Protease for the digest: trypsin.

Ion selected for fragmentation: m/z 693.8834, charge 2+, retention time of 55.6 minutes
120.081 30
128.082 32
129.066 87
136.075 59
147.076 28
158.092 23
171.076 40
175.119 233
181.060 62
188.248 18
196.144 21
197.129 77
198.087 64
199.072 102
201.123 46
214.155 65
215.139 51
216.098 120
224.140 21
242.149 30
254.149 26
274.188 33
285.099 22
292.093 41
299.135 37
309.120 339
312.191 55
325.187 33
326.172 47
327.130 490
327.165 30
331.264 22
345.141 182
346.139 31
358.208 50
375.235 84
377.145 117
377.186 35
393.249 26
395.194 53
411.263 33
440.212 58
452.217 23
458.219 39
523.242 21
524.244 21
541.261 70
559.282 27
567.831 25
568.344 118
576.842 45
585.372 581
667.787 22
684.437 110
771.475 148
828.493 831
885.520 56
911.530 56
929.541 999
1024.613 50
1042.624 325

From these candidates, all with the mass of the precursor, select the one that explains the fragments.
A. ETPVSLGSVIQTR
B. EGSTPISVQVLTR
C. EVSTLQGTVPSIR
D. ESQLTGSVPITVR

Which one? D, ESQLTGSVPITVR. Tally of matched b and y ions: 1 for A, 1 for B, 2 for C and 11 for D.

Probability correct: 99%
Peak labels:
- y1-NH3, 158.092
- y1, 175.119
- internal VP, 197.129
- internal SQ-H2O, 198.087
- b2-H2O, 199.072
- internal TV, 201.123
- internal QL-CO, 214.155
- internal LT, 215.139
- internal SQ, 216.098
- internal QL, 242.149
- y2, 274.188
- internal PIT, 312.191
- b3-H2O, 327.130
- b3, 345.141
- y3-NH3, 358.208
- y3, 375.235
- internal VPIT, 411.263
- b4-H2O, 440.212
- b4, 458.219
- b5-H2O, 541.261
- y5-NH3, 568.344
- y11-H2O++, 576.842
- y5, 585.372
- y6, 684.437
- y7, 771.475
- y8, 828.493
- y9-H2O, 911.530
- y9, 929.541
- y10-H2O, 1024.613
- y10, 1042.624